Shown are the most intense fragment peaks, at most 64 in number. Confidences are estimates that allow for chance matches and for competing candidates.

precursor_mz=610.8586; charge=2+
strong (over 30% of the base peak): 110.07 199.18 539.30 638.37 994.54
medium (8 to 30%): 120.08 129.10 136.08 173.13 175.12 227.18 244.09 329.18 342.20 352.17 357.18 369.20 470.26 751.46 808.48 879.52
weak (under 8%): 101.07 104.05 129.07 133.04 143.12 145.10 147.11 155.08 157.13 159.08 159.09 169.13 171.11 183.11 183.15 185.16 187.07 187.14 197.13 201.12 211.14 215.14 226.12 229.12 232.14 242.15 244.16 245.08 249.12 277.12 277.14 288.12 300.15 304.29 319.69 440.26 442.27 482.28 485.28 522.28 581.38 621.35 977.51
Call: LIDAGIVGLHRG
P(correct): 0.99
Other contenders: nothing close
Mods: none; Chemical formula: C54H93N17O15; Explained intensity: 71%; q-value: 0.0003; Measured neutral mass: 1219.703 Da
Ion assignments:
int(AG-CO)	101.07
immonium H	110.07
int(AG)	129.07
int(GI-CO)	143.12
int(DA-CO)	159.08
int(GI)	171.11
int(DA)	187.07
a2	199.18
int(ID-CO)	201.12
b2	227.18
int(ID)	229.12
y2	232.14
int(AGI)	242.15
int(DAG)	244.09
int(IDA)	300.15
y6++	319.69
b3	342.20
y3-NH3	352.17
int(IDAG)	357.18
y3	369.20
y9++	440.26
a5	442.27
b5	470.26
y4	482.28
y5-NH3	522.28
y5	539.30
y6-NH3	621.35
y6	638.37
y7	751.46
y8	808.48
y9	879.52
y10-NH3	977.51
y10	994.54

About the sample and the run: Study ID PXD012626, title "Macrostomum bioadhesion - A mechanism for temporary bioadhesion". This sample is of Macrostomum lignano origin. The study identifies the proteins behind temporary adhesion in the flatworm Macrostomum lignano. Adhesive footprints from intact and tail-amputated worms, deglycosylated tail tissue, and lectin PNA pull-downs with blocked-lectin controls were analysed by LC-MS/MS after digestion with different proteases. Conditions of this sample: strain: DV1. Protein digestion was performed with trypsin. Fragmentation was carried out by HCD, with Q Exactive as the instrument.